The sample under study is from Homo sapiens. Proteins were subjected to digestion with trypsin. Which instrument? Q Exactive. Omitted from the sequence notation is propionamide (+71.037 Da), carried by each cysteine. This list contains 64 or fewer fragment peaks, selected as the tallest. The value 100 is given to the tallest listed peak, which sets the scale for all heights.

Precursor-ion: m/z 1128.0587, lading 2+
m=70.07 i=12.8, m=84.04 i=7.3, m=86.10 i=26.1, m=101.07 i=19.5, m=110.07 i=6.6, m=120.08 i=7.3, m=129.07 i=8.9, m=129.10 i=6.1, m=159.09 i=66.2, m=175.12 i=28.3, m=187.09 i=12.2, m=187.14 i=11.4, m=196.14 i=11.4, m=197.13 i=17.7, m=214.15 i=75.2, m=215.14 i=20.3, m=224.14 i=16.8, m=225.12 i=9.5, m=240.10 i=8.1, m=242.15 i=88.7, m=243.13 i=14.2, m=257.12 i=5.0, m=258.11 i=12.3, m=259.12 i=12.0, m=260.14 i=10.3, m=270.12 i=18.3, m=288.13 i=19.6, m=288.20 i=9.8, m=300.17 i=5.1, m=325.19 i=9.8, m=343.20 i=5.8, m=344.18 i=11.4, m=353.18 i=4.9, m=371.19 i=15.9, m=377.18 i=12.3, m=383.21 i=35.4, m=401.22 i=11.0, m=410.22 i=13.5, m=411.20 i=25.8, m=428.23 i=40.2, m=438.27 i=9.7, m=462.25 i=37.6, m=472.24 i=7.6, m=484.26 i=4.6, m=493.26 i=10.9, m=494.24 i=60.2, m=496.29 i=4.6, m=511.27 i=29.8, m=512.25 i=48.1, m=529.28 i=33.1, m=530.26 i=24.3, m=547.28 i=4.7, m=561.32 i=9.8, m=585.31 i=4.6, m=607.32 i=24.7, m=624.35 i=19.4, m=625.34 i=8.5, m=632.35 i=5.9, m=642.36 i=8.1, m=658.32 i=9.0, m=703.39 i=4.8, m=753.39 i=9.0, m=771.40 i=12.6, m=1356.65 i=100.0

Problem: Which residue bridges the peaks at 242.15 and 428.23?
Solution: Here the gap is 186.08, a match for tryptophan (W) with its residue mass of 186.08.

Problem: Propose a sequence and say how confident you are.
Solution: QIWTLEQPPDEAGSAAVCLR
Confidence: almost certain, 99%
Alternatives: none close

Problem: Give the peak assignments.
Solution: y1 at 175.12, y2 at 288.20, y3 at 462.25, y4 at 561.32, y5 at 632.35, y6 at 703.39, y13 at 1356.65, b2 at 242.15, b3 at 428.23, b4 at 529.28, b5 at 642.36, b6 at 771.40, b2-H2O at 224.14, b2-NH3 at 225.12, b3-H2O at 410.22, b3-NH3 at 411.20, b4-H2O at 511.27, b4-NH3 at 512.25, b5-H2O at 624.35, b6-H2O at 753.39, a1 at 101.07, a2 at 214.15, internal AG at 129.07, internal TL-CO at 187.14, internal TL-H2O at 197.13, internal TL at 215.14, internal EQ-H2O at 240.10, internal LE at 243.13, internal EQ at 258.11, internal WT-CO at 260.14, internal WT-H2O at 270.12, internal WT at 288.13, internal IW at 300.17, internal TLE at 344.18, internal LEQ-H2O at 353.18, internal LEQ at 371.19, internal IWT-H2O at 383.21, internal IWT at 401.22, internal TLEQ at 472.24, P immonium at 70.07, E-H2O immonium at 84.04, L/I immonium at 86.10, W immonium at 159.09

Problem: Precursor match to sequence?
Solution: Since the calculated m/z is 1128.0599, the error works out to -1.1 ppm.